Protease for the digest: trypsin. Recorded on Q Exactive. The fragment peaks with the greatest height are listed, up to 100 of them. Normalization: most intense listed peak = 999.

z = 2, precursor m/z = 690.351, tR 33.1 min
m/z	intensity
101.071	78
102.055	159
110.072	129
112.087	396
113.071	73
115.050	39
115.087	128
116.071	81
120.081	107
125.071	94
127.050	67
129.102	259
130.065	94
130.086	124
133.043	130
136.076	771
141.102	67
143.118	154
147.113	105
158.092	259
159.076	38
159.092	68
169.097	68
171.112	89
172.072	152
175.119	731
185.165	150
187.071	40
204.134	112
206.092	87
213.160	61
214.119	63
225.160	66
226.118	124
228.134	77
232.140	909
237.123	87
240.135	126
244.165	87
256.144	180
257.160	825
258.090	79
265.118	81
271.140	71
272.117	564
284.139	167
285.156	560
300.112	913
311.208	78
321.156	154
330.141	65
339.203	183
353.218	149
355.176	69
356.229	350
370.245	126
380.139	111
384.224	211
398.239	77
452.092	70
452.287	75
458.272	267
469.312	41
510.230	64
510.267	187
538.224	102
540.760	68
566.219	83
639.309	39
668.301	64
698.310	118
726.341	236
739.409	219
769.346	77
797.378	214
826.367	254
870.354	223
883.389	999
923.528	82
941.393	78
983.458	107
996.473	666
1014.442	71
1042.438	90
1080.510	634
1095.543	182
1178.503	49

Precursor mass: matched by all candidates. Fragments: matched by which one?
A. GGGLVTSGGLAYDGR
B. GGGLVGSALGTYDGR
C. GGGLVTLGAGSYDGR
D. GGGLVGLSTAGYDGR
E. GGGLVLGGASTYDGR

Choose E, GGGLVLGGASTYDGR.

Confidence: 99%
Peak labels:
- 883.39: y9
- 232.14: y2
- 257.16: a4
- 136.08: Imm-Y
- 175.12: y1
- 996.47: y10
- 285.16: b4
- 112.09: Imm-R-NH3
- 356.23: a5
- 158.09: y1-NH3
- 826.37: y8
- 384.22: b5
- 1095.54: y11
- 172.07: b3
- 698.31: y6
- 769.35: y7
- 228.13: internal GGL
- 330.14: y3-NH3
- 510.23: y4
- 115.05: b2